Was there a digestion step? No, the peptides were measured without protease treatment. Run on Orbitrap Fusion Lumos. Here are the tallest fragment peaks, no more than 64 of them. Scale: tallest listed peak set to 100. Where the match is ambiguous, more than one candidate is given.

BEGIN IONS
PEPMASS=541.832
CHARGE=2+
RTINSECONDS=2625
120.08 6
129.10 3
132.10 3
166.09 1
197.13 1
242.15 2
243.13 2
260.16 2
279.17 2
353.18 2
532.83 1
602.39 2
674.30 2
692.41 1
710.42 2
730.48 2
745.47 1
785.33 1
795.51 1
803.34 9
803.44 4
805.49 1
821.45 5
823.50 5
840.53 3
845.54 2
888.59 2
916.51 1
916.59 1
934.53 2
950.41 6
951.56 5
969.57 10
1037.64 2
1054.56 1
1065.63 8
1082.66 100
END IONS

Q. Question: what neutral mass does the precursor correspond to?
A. 1081.649 Da, which is the difference m/z − 1.00728 multiplied by 2.

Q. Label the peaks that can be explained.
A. 132.10 y1; 197.13 a2; 242.15 y2-H2O; 243.13 y2-NH3; 260.16 y2; 353.18 b3; 532.83 p-H2O^2; 602.39 y5; 692.41 b6-H2O; 710.42 b6; 730.48 y6; 795.51 a7; 805.49 b7-H2O; 823.50 b7; 840.53 y7-H2O; 934.53 b8-NH3; 951.56 b8; 1082.66 p

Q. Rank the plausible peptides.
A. (pyro)-QLQKKTLQL
Chance of being right: 99%